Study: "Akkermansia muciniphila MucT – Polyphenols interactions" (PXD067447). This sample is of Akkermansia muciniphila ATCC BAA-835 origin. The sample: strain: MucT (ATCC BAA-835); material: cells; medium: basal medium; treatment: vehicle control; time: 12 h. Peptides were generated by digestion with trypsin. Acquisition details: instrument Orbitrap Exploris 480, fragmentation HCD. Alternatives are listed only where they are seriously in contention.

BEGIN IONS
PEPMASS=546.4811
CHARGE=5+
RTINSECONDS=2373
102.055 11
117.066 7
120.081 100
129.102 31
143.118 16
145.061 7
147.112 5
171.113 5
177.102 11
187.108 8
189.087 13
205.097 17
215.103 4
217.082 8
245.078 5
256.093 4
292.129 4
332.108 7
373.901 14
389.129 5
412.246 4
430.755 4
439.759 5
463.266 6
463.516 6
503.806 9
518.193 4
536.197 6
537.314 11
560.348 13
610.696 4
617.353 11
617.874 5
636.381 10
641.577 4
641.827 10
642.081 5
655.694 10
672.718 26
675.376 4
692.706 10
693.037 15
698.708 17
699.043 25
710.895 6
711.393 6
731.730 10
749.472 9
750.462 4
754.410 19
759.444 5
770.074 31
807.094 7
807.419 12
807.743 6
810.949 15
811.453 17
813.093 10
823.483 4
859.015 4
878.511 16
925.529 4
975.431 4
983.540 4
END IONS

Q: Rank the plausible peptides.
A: FGSEDVEDTKLSADDLKELVSRFK - very high, 99%

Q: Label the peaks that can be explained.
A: 147.11 is y1; 537.31 is y4; 636.38 is y5; 749.47 is y6; 878.51 is y7; 439.76 is y7^2+; 503.81 is y8^2+; 560.35 is y9^2+; 373.90 is y9^3+; 412.25 is y10^3+; 675.38 is y11^2+; 710.90 is y12^2+; 754.41 is y13^2+; 810.95 is y14^2+; 925.53 is y16^2+; 617.35 is y16^3+; 655.69 is y17^3+; 698.71 is y18^3+; 731.73 is y19^3+; 770.07 is y20^3+; 813.09 is y21^3+; 205.10 is b2; 292.13 is b3; 536.20 is b5; 129.10 is y1-18; 430.76 is y7-18^2+; 518.19 is b5-18; 177.10 is a2; 117.07 is int. GS-28; 145.06 is int. GS; 187.11 is int. VS; 189.09 is int. SE-28; 215.10 is int. DV; 217.08 is int. SE; 245.08 is int. ED; 332.11 is int. SED; 389.13 is int. GSED; 102.06 is imm. E; 120.08 is imm. F; 699.04 is y18^3+ M+1; 711.39 is y12^2+ M+1; 811.45 is y14^2+ M+1

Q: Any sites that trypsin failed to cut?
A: After K10, K17 and R22; 3 in total.